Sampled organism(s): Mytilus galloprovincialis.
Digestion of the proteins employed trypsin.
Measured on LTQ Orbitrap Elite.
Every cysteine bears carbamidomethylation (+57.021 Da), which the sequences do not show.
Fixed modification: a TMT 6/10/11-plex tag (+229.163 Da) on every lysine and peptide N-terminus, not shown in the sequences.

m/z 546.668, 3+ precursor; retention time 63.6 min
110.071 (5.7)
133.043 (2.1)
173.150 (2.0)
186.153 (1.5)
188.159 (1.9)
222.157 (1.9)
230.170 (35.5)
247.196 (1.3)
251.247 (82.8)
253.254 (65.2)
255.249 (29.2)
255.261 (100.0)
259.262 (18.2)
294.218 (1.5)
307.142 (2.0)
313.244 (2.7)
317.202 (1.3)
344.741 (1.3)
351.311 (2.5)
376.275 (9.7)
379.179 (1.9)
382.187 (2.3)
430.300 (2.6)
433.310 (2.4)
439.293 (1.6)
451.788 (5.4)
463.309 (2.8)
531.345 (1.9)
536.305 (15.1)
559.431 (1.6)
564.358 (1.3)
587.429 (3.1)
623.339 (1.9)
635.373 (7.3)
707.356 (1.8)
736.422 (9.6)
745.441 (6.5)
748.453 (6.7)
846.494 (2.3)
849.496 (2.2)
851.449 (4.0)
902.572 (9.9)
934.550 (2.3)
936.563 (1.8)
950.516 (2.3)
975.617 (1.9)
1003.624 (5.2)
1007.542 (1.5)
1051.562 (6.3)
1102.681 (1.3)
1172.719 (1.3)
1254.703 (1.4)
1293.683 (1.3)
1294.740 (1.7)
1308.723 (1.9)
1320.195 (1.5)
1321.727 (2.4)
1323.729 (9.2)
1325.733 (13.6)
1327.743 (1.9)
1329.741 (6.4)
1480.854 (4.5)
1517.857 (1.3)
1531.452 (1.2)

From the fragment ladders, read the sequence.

Precursor: m/z 546.668; charge: 3+; neutral mass: 1636.982 Da.

y series, C-terminal residue first, counted from water plus a proton (19.018):
y1 376.275: +357.257 = K(+229.16)
y2 536.305: +160.030 = C(+57.02)
y3 635.373: +99.068 = V
y4 736.422: +101.049 = T
y5 851.449: +115.027 = D
y6 950.516: +99.067 = V
y7 1051.562: +101.046 = T
Intact peptide (MH+) less the final y ion: 586.43 = K(+229.16) with the terminal +229.16

b series, read from the N-terminus, beginning at a proton (1.007):
b1 587.429: +586.422 = K(+229.16) with the terminal +229.16
b? 902.572: +315.143 = a stretch of undetermined residues
b? 1003.624: +101.052 = T
b? 1102.681: +99.057 = V
Last b -> MH+ - H2O (whole peptide): 517.30 = a gap (could be C(+57.02) + K(+229.16), in either order)

Peptide match KTVDTVCK; calc. mass 1636.979 Da.

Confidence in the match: very high, 99%
Fragment assignments:
230.170 intact tag
536.305 y2
902.572 b4
376.275 y1
736.422 y4
635.373 y3
1051.562 y7
451.788 b4(2+)
1003.624 b5
851.449 y5
587.429 b1
950.516 y6
133.043 immonium C(cam)
975.617 a5
559.431 a1
294.218 b1(2+)
1102.681 b6
344.741 b2(2+)